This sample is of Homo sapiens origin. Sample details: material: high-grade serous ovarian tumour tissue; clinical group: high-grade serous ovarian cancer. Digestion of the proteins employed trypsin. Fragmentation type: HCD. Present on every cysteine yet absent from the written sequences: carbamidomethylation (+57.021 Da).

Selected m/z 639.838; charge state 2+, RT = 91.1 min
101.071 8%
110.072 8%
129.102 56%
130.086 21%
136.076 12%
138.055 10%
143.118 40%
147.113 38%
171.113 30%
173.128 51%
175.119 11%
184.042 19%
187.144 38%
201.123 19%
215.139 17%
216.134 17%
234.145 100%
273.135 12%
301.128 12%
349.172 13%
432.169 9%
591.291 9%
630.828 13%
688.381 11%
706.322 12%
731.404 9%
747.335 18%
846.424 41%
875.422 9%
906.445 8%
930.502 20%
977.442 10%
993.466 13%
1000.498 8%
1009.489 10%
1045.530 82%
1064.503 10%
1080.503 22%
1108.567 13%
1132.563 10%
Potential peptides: {"AVVFRDIEDSK": "secure"}
Elemental formula: C56H91N15O19
Calculated monoisotopic mass: 1277.6616 Da
Share of listed intensity explained: 56%
Bonds covered: 7 of 10
From protein: Lipopolysaccharide-responsive and beige-like anchor protein (LRBA, P50851)
Protein's organism: Homo sapiens
Explained peaks: y1-H2O 129.102, y1-NH3 130.086, a2 143.118, y1 147.113, b2 171.113, y2-H2O 216.134, y2 234.145, y3 349.172, p-H2O++ 630.828, b6 688.381, y6 706.322, b8 930.502, y8 1009.489, b9 1045.530, y9 1108.567, b10 1132.563